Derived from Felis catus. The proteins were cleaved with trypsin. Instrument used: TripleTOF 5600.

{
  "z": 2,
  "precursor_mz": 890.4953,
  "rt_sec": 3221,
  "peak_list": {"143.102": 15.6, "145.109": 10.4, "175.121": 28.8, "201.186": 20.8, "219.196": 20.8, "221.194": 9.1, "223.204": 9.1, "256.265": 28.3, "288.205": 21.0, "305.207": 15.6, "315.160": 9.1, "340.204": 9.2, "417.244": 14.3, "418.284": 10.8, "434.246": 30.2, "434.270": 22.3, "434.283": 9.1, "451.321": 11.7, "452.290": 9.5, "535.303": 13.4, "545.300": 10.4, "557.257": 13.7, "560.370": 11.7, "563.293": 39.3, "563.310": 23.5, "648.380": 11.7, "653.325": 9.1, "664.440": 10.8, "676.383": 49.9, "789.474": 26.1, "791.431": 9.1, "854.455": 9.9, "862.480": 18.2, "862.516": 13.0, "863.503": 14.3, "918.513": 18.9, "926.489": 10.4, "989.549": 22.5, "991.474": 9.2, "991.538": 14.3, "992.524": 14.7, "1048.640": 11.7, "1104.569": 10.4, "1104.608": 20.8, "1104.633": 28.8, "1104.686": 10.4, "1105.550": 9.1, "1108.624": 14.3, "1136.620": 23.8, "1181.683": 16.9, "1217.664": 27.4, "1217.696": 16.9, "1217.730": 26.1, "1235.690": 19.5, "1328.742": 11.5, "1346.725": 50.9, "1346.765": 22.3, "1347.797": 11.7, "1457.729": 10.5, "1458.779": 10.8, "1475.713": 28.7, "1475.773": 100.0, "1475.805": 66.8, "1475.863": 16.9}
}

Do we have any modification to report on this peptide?
Yes, report an iTRAQ 8-plex tag on the N-terminus.

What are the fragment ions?
1475.773 [b10-NH3+]; 1346.725 [y11+]; 676.383 [b3+]; 563.293 [b2+]; 175.121 [y1+]; 1217.664 [b8-H2O+]; 789.474 [b4+]; 1136.620 [b7+]; 989.549 [b6+]; 288.205 [y2+]; 1104.608 [y9+]; 1235.690 [b8+]; 918.513 [b5+]; 862.480 [y7+]; 1217.696 [y10+]; 417.244 [y3+]; 991.538 [y8+]; 1108.624 [a7+]; 535.303 [a2+]; 648.380 [a3+]; 1328.742 [y11-H2O+]; 545.300 [y4+]; 791.431 [y6+]

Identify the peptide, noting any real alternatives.
(+304.21)-EEIIEAFVQELR - almost certain

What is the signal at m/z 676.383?
That peak, m/z 676.383, is b3+: the first 3 residues (EEI), charge 1+.

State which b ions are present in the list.
b2, b3, b4, b5, b6, b7 and b8.

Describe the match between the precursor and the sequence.
Expected m/z 890.4933; deviation +2.2 ppm.